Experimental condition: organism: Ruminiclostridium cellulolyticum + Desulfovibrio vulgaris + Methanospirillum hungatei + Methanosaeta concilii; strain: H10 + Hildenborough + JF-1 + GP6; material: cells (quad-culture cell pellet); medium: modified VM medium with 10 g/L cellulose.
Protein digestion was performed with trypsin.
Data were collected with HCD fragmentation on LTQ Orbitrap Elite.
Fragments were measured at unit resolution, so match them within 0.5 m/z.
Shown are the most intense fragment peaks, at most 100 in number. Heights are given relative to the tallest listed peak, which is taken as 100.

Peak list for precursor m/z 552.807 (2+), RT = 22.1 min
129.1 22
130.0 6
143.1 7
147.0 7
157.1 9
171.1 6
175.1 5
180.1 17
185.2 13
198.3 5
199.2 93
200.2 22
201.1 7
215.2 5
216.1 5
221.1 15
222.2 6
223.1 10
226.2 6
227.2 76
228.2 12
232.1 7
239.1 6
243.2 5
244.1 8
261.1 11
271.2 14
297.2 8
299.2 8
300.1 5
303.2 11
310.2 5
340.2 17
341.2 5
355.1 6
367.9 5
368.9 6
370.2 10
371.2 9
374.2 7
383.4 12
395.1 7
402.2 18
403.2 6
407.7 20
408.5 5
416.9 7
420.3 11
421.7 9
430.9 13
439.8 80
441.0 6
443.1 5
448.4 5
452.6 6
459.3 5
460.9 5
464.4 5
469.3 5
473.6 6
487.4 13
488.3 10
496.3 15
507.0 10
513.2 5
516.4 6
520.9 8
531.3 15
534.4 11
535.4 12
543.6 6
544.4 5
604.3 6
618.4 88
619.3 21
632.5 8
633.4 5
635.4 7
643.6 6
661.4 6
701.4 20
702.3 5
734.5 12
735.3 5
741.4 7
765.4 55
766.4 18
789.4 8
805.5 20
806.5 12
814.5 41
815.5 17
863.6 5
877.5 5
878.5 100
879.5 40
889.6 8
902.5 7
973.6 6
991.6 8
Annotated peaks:
m/z 157.1: y1-H2O
m/z 175.1: y1
m/z 199.2: a2
m/z 215.2: y2-NH3
m/z 227.2: b2
m/z 232.1: y2
m/z 303.2: y3
m/z 340.2: b3
m/z 383.4: y7++
m/z 402.2: y4
m/z 403.2: y4 M+1
m/z 439.8: y8++
m/z 459.3: a4
m/z 469.3: b4-H2O
m/z 487.4: b4
m/z 496.3: y9++
m/z 513.2: y5-H2O
m/z 531.3: y5
m/z 618.4: y6
m/z 619.3: y6 M+1
m/z 765.4: y7
m/z 766.4: y7 M+1
m/z 878.5: y8
m/z 879.5: y8 M+1
m/z 902.5: a9
m/z 973.6: y9-H2O
m/z 991.6: y9
Proposed peptides: {"IILM(ox)SEVAGR": "firm"}
PTMs: oxidation on M4 | Explained intensity: 52% | Backbone bonds with an ion: 9 of 9 | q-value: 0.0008 | Protein match: Citramalate synthase (Ccel_3433, B8I1T6) | Location: 328-337 | Measured neutral mass: 1103.599 Da | Residues the ladder does not order: none